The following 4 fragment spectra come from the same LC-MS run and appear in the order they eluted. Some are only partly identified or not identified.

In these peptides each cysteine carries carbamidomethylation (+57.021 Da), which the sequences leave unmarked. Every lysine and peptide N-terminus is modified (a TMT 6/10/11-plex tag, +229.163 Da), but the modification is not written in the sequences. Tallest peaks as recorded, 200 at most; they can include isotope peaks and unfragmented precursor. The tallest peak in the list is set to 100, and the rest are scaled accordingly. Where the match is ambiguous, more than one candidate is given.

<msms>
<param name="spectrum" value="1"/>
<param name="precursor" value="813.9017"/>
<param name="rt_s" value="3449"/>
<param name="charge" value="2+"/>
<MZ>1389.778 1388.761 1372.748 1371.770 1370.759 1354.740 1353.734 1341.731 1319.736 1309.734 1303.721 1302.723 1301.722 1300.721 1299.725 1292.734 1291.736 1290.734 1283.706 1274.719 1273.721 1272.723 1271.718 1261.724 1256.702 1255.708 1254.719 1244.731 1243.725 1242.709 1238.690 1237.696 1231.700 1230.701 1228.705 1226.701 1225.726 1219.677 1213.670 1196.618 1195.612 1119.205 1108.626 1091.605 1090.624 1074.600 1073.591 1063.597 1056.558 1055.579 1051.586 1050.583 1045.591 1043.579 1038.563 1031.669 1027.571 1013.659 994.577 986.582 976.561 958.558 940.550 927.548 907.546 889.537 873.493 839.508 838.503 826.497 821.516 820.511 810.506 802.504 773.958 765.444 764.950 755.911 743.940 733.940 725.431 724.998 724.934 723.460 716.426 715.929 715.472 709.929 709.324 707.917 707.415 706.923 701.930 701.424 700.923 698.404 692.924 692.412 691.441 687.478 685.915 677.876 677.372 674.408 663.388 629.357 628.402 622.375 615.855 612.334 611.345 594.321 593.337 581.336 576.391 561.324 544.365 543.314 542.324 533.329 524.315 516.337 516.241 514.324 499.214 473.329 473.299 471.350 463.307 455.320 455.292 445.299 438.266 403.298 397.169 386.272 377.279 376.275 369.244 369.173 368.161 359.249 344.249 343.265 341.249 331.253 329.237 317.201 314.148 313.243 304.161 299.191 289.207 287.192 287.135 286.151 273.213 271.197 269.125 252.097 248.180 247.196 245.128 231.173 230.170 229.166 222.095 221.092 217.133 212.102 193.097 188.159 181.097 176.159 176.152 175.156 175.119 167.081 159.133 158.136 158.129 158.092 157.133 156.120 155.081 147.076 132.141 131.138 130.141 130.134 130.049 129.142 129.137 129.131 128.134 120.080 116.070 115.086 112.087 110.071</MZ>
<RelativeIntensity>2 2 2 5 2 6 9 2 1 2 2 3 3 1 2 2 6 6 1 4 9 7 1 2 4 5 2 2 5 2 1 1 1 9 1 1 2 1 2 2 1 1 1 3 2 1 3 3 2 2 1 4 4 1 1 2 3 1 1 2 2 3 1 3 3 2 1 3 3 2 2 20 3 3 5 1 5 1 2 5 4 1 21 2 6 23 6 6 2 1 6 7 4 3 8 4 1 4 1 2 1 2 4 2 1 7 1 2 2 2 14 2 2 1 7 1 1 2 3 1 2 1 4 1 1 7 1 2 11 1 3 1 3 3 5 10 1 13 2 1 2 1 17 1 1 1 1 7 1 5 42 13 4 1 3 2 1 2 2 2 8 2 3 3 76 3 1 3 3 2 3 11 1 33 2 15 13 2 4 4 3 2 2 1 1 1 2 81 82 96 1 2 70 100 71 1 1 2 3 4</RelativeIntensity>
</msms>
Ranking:
1. RS[+79.9663]SS[+79.9663]PFLSK	50%
2. RSS[+79.9663]S[+79.9663]PFLSK	35%
The fragments leave the site open.
Annotation (top candidate): 376.28 [y1] | 463.31 [y2] | 576.39 [y3] | 723.46 [y4] | 820.51 [y5] | 386.27 [b1] | 359.25 [y1-NH3] | 445.30 [y2-H2O] | 802.50 [y5-H2O] | 889.54 [y6-H3PO4] | 976.56 [y7-H3PO4] | 455.29 [b2-H3PO4] | 542.32 [b3-H3PO4] | 709.32 [b4-H3PO4] | 112.09 [imm R-NH3] | 120.08 [imm F] | 230.17 [tag ion] | 128.13 [reporter] | 129.13 [reporter] | 129.14 [reporter] | 129.14 [reporter] | 130.13 [reporter] | 130.14 [reporter] | 131.14 [reporter] | 132.14 [reporter isotope] | 231.17 [tag ion isotope] | 377.28 [y1 isotope] | 821.52 [y5 isotope]

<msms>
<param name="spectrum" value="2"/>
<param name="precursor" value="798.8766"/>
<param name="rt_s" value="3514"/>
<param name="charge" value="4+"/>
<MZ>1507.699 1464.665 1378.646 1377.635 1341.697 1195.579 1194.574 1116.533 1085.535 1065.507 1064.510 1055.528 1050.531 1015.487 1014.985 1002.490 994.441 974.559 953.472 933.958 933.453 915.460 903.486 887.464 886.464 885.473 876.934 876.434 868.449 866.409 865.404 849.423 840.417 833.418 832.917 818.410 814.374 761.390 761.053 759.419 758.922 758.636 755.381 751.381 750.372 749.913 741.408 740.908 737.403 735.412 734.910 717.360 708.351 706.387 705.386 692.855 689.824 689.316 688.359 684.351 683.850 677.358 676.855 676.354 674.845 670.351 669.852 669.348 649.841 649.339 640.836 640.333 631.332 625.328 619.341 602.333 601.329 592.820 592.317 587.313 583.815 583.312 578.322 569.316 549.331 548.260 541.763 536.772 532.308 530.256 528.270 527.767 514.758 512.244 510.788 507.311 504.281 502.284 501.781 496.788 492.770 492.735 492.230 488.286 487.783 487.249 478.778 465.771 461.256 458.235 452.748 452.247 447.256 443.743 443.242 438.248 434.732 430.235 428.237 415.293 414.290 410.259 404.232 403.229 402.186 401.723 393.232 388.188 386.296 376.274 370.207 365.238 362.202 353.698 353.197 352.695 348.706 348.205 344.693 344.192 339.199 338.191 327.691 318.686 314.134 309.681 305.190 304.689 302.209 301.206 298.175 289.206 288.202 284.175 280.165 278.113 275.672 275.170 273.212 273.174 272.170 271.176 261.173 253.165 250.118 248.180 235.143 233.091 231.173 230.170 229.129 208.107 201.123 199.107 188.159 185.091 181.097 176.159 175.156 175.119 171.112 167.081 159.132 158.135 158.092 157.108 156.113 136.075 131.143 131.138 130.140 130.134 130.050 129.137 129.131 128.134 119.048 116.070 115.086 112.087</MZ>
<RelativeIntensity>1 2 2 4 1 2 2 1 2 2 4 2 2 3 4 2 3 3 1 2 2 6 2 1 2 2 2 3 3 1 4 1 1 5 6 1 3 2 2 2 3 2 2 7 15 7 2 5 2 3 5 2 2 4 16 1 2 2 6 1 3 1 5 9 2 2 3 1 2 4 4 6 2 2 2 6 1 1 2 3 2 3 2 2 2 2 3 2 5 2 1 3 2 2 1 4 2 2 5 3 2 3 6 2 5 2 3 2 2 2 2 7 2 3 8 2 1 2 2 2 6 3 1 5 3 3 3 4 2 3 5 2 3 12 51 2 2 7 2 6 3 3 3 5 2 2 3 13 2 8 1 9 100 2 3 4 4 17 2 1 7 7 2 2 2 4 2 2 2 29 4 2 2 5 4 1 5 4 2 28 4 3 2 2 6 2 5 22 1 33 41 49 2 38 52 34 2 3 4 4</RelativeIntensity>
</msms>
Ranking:
1. YRSS[+79.9663]PTVYNSPTDKEDYM[+15.9949]TDLR	90%
2. YRS[+79.9663]SPTVYNSPTDKEDYM[+15.9949]TDLR	10%
The fragments leave the site open.
Annotation (top candidate): 175.12 [y1] | 288.20 [y2] | 403.23 [y3] | 504.28 [y4] | 814.37 [y6] | 708.35 [y9++] | 1195.58 [y18++] | 393.23 [b1] | 549.33 [b2] | 275.17 [b2++] | 318.69 [b3++] | 402.19 [b4++] | 1377.64 [b9] | 689.32 [b9++] | 1464.67 [b10] | 157.11 [y1-H2O] | 158.09 [y1-NH3] | 271.18 [y2-NH3] | 487.25 [y4-NH3] | 587.31 [y5-CH4SO] | 750.37 [y6-CH4SO] | 865.40 [y7-CH4SO] | 994.44 [y8-CH4SO] | 676.35 [y9-CH4SO++] | 532.31 [b2-NH3] | 619.34 [b3-NH3] | 309.68 [b3-H2O++] | 705.39 [b4-H3PO4] | 353.20 [b4-H3PO4++] | 401.72 [b5-H3PO4++] | 903.49 [b6-H3PO4] | 452.25 [b6-H3PO4++] | 492.23 [b6-H2O++] | 501.78 [b7-H3PO4++] | 541.76 [b7-H2O++] | 583.31 [b8-H3PO4++] | 640.33 [b9-H3PO4++] | 683.85 [b10-H3PO4++] | 840.42 [b13-H3PO4++] | 365.24 [a1] | 167.08 [SP-H2O internal] | 171.11 [PT-CO internal] | 181.10 [PT-H2O internal] | 185.09 [SP internal] | 199.11 [PT internal] | 201.12 [TV internal] | 250.12 [YN-CO internal] | 278.11 [YN internal] | 280.17 [PTV-H2O internal] | 298.18 [PTV internal] | 314.13 [PTD internal] | 602.33 [DKE internal] | 717.36 [DKED internal] | 915.46 [PTDKED internal] | 112.09 [imm R-NH3] | 136.08 [imm Y] | 230.17 [tag ion] | 128.13 [reporter] | 129.13 [reporter] | 129.14 [reporter] | 130.13 [reporter] | 130.14 [reporter] | 131.14 [reporter] | 131.14 [reporter] | 231.17 [tag ion isotope] | 275.67 [b2++ isotope] | 289.21 [y2 isotope] | 353.70 [b4-H3PO4++ isotope] | 404.23 [y3 isotope] | 452.75 [b6-H3PO4++ isotope] | 492.74 [b6-H2O++ isotope] | 502.28 [b7-H3PO4++ isotope] | 583.82 [b8-H3PO4++ isotope] | 640.84 [b9-H3PO4++ isotope] | 676.86 [y9-CH4SO++ isotope] | 677.36 [y9-CH4SO++ 2nd isotope] | 684.35 [b10-H3PO4++ isotope] | 706.39 [b4-H3PO4 isotope] | 751.38 [y6-CH4SO isotope] | 866.41 [y7-CH4SO isotope] | 1378.65 [b9 isotope]

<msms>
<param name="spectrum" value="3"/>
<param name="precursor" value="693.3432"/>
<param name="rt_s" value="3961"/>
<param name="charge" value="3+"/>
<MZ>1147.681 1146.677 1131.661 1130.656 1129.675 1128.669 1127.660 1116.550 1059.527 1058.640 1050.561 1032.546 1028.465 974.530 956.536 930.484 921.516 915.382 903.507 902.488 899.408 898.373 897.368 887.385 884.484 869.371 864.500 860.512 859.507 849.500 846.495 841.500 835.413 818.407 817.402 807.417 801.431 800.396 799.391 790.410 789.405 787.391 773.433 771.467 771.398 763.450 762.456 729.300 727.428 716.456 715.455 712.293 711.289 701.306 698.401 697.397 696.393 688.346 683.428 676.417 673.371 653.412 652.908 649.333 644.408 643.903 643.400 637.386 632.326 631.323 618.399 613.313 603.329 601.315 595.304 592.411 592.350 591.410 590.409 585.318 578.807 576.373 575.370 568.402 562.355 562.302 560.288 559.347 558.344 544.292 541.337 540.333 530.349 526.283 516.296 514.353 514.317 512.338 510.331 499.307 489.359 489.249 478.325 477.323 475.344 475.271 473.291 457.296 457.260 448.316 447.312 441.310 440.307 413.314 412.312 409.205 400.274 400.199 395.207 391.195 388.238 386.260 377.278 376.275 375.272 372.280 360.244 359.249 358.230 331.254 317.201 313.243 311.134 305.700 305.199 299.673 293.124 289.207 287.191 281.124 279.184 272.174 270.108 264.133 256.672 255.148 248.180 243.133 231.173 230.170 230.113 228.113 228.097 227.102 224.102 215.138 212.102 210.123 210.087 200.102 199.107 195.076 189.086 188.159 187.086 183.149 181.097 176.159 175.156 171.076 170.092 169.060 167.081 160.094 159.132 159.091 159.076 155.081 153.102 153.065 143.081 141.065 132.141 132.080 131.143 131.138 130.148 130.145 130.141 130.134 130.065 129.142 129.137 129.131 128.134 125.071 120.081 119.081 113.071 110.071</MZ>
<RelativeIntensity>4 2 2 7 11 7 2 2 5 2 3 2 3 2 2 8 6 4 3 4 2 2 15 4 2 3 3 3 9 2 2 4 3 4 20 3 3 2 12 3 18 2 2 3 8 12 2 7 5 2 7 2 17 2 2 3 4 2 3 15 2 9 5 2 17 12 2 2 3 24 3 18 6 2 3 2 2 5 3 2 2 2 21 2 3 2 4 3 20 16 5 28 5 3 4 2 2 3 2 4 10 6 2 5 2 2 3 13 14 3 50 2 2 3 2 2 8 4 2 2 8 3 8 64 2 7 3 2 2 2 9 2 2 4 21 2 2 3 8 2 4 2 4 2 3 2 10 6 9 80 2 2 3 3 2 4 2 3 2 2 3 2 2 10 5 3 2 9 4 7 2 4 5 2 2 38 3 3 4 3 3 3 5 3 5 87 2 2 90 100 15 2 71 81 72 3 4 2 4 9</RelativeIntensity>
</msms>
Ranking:
1. SAS[+79.9663]SSWLEGTSTQAK	90%
2. SASS[+79.9663]SWLEGTSTQAK	10%
The fragments leave the site open.
Annotation (top candidate): 376.28 [y1] | 447.31 [y2] | 575.37 [y3] | 676.42 [y4] | 763.45 [y5] | 864.50 [y6] | 921.52 [y7] | 1050.56 [y8] | 317.20 [b1] | 388.24 [b2] | 729.30 [b5] | 915.38 [b6] | 1028.47 [b7] | 359.25 [y1-NH3] | 558.34 [y3-NH3] | 903.51 [y7-H2O] | 1032.55 [y8-H2O] | 457.26 [b3-H3PO4] | 544.29 [b4-H3PO4] | 631.32 [b5-H3PO4] | 711.29 [b5-H2O] | 817.40 [b6-H3PO4] | 897.37 [b6-H2O] | 930.48 [b7-H3PO4] | 1059.53 [b8-H3PO4] | 1116.55 [b9-H3PO4] | 289.21 [a1] | 360.24 [a2] | 701.31 [a5] | 887.39 [a6] | 141.07 [GT-H2O internal] | 159.08 [GT internal] | 171.08 [TS-H2O internal] | 189.09 [TS internal] | 200.10 [QA internal] | 212.10 [TQ-H2O internal] | 215.14 [LE-CO internal] | 230.11 [TQ internal] | 243.13 [LE internal] | 159.09 [imm W] | 230.17 [tag ion] | 128.13 [reporter] | 129.13 [reporter] | 129.14 [reporter] | 129.14 [reporter] | 130.13 [reporter] | 130.14 [reporter] | 130.15 [reporter] | 130.15 [reporter] | 131.14 [reporter] | 131.14 [reporter] | 132.14 [reporter isotope] | 160.09 [imm W isotope] | 231.17 [tag ion isotope] | 377.28 [y1 isotope] | 448.32 [y2 isotope] | 559.35 [y3-NH3 isotope] | 576.37 [y3 isotope] | 632.33 [b5-H3PO4 isotope] | 712.29 [b5-H2O isotope] | 818.41 [b6-H3PO4 isotope] | 898.37 [b6-H2O isotope]

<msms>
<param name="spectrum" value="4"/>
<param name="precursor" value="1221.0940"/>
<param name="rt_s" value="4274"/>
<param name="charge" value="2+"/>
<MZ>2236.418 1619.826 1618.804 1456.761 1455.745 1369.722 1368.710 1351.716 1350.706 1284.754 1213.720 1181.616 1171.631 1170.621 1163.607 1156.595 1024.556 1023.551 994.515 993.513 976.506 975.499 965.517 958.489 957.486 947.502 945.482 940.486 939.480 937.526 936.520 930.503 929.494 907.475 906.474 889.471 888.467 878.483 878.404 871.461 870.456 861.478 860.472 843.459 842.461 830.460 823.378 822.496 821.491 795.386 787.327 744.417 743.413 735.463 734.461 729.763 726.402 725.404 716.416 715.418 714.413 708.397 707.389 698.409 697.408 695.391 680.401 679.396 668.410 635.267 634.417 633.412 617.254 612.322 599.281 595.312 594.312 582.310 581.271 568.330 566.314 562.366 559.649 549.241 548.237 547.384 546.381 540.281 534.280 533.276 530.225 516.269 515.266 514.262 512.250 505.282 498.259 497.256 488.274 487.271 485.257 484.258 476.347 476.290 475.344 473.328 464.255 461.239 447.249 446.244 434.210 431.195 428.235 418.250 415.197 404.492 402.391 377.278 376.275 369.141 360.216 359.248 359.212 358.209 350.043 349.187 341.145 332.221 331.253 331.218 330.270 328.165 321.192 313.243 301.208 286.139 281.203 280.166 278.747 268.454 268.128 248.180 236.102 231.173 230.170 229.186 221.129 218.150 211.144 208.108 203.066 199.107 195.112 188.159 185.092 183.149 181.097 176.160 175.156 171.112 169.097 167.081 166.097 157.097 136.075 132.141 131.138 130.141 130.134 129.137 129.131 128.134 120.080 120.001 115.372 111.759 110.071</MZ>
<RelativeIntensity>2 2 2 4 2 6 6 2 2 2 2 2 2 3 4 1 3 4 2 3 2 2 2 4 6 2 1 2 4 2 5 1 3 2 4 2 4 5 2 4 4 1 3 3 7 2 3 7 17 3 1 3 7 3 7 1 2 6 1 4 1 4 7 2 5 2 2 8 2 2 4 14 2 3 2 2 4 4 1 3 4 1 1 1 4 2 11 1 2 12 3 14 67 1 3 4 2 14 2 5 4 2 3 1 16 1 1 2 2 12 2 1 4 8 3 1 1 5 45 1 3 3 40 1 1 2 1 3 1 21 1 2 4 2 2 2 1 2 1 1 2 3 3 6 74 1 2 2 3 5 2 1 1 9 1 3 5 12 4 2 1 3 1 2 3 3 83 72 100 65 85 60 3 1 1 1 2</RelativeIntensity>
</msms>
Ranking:
1. ESSPLYS[+79.9663]PTFSDSTSAVK	80%
2. ESSPLYSPT[+79.9663]FSDSTSAVK	10%
The fragments leave the site open.
Annotation (top candidate): 376.28 [y1] | 475.34 [y2] | 546.38 [y3] | 633.41 [y4] | 734.46 [y5] | 821.49 [y6] | 936.52 [y7] | 1023.55 [y8] | 1170.62 [y9] | 1368.71 [y11] | 359.21 [b1] | 446.24 [b2] | 533.28 [b3] | 743.41 [b5] | 906.47 [b6] | 359.25 [y1-NH3] | 1350.71 [y11-H2O] | 428.24 [b2-H2O] | 515.27 [b3-H2O] | 612.32 [b4-H2O] | 725.40 [b5-H2O] | 888.47 [b6-H2O] | 975.50 [b7-H3PO4] | 331.22 [a1] | 418.25 [a2] | 505.28 [a3] | 715.42 [a5] | 878.48 [a6] | 157.10 [SP-CO internal] | 167.08 [SP-H2O internal] | 171.11 [AV internal] | 181.10 [PT-H2O internal] | 183.15 [PL-CO internal] | 185.09 [SP internal] | 199.11 [PT internal] | 203.07 [SD internal] | 211.14 [PL internal] | 461.24 [SPLY internal] | 548.24 [PTFSD internal] | 635.27 [PTFSDS internal] | 120.08 [imm F] | 136.08 [imm Y] | 230.17 [tag ion] | 128.13 [reporter] | 129.13 [reporter] | 129.14 [reporter] | 130.13 [reporter] | 130.14 [reporter] | 131.14 [reporter] | 132.14 [reporter isotope] | 231.17 [tag ion isotope] | 332.22 [a1 isotope] | 360.22 [b1 isotope] | 377.28 [y1 isotope] | 447.25 [b2 isotope] | 476.35 [y2 isotope] | 516.27 [b3-H2O isotope] | 534.28 [b3 isotope] | 547.38 [y3 isotope] | 549.24 [PTFSD internal isotope] | 634.42 [y4 isotope] | 716.42 [a5 isotope] | 726.40 [b5-H2O isotope] | 735.46 [y5 isotope] | 744.42 [b5 isotope] | 822.50 [y6 isotope] | 889.47 [b6-H2O isotope] | 907.48 [b6 isotope] | 937.53 [y7 isotope] | 976.51 [b7-H3PO4 isotope] | 1024.56 [y8 isotope] | 1171.63 [y9 isotope] | 1351.72 [y11-H2O isotope] | 1369.72 [y11 isotope]

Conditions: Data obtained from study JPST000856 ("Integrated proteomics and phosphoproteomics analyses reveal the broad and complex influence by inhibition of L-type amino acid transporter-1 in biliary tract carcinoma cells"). Sample from Homo sapiens. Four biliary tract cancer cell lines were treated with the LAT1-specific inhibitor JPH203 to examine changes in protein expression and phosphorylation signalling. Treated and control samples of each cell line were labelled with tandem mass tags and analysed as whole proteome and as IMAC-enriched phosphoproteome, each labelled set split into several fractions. Sample conditions: strain: KKU-100; material: biliary tract cancer cells; extract: IMAC phosphopeptide enrichment. Enzyme: trypsin. Run on Q Exactive.